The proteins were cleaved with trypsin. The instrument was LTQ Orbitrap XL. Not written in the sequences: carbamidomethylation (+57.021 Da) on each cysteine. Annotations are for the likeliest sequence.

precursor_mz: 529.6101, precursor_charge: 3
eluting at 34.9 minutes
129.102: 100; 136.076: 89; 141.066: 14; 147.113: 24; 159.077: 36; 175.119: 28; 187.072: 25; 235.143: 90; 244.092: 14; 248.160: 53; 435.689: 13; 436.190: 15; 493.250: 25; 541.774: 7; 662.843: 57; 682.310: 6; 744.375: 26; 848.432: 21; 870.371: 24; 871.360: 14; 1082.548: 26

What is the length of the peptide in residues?
A total of 14 residues.

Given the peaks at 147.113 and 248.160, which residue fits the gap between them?
A gap of 101.047 fits threonine (T), residue mass 101.048.

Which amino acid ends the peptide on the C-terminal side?
Lysine [K].

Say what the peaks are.
y1	147.113
y2	248.160
y8	848.432
y9^2	493.250
y10	1082.548
y10^2	541.774
y12^2	662.843
y13^2	744.375
y1-18	129.102
a2	235.143
GE-28 internal	159.077
GE internal	187.072
NPHS internal	436.190
immonium Y	136.076

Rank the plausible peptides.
{"VYKNPHSGEVVETK": "high"}

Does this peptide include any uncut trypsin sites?
The count is 1, after K3.

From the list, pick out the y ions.
y1, y2, y8, y9, y10, y12 and y13.